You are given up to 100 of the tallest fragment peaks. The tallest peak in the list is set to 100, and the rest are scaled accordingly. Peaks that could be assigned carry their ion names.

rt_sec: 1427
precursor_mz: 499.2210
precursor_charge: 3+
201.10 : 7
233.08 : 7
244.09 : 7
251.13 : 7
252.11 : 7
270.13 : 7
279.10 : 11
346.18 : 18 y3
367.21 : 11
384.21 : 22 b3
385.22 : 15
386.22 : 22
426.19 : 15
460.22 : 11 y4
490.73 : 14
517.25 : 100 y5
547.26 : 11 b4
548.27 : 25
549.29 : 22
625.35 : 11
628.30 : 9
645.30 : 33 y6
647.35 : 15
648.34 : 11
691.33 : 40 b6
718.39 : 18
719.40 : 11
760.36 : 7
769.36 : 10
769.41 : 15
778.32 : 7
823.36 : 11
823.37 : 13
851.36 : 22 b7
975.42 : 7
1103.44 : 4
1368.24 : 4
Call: VFHYSGC[Carbamidomethyl]QGNGNR (99%)
PTMs: carbamidomethylation on C7; Elemental formula: C62H90N22O20S; Calculated mass: 1494.6422 Da; Precursor mass error: -0.7 ppm; Share of listed intensity explained: 44%; Bond coverage: 7 of 12; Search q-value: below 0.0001; Precursor neutral mass: 1494.641 Da; Order not fixed by the main ion series: V1-H3, S5-G6, G11-R13

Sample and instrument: Sample species: Oncorhynchus mykiss. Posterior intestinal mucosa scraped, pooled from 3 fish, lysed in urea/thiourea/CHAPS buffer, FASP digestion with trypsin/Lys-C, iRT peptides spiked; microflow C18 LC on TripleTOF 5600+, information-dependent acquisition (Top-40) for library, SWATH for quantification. The sample: material: posterior intestinal mucosa; treatment: Yersinia ruckeri biotype 2 (A7959-11) bath exposure; time: 3 days post exposure; extract: FASP tryptic digest. Peptides were produced with trypsin as the protease. Spectra from TripleTOF 5600.